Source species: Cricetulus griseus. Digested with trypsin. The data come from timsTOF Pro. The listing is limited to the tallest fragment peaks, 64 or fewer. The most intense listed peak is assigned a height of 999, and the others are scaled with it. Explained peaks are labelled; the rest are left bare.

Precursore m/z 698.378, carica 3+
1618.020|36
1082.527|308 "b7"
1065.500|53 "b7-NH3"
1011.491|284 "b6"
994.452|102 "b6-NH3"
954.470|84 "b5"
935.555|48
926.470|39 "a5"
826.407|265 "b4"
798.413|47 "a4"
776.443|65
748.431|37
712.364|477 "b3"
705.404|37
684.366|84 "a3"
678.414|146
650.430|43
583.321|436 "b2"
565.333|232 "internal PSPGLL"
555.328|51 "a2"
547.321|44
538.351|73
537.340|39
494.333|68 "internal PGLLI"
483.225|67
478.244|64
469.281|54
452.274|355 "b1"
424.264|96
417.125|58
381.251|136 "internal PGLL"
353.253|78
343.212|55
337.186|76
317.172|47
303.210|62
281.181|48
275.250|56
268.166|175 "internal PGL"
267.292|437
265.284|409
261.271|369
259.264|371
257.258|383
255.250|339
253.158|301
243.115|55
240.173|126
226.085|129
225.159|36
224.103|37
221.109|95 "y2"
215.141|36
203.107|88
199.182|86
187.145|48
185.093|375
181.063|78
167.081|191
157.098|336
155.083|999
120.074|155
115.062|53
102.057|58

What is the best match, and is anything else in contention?
  (+304.21)-FMENQGAPSPGLLILTT - almost certain

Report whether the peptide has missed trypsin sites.
It has none.

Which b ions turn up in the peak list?
b1, b2, b3, b4, b5, b6 and b7.

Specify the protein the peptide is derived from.
Rho guanine nucleotide exchange factor 6-like protein (H671_xg19914, A0A061HYN6), residues 378 to 394; it is shared, with other genes numbering 2.

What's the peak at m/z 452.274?
m/z 452.274 is identified as b1, representing the first residue (F), charge 1+.